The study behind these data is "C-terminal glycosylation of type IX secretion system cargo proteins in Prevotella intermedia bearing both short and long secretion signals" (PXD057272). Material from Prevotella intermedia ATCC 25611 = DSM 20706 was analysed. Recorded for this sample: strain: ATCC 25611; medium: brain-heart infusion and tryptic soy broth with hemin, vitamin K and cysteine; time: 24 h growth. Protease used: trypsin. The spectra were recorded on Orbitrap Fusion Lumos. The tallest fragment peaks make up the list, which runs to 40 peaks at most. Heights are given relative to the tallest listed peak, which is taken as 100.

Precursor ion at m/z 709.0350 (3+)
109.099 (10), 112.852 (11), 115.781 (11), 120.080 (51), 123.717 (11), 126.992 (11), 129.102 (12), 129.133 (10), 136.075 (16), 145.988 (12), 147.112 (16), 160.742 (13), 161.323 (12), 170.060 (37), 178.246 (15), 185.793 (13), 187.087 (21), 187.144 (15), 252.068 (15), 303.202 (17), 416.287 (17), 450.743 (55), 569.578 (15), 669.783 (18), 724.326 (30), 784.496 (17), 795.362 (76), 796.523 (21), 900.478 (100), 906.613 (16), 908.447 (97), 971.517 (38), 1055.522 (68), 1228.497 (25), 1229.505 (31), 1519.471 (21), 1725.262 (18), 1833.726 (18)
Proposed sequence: AAETHDVAIFVAPDNSAIVGK, 0.90
Modified residues: none; Elemental formula: C94H149N25O31; Calculated mass: 2124.0851 Da; Mass error: -0.9 ppm; Intensity explained: 57%; Bond coverage: 9 of 20; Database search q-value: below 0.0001
Peak labels: 147.112 [y1 +K], 303.202 [y3 +VG], 416.287 [y4 +I], 900.478 [y9], 450.743 [y9^2+], 971.517 [y10 +A], 724.326 [b7], 795.362 [b8 +A], 908.447 [b9 +I], 1055.522 [b10 +F], 129.102 [y1-18], 120.080 [imm(F)]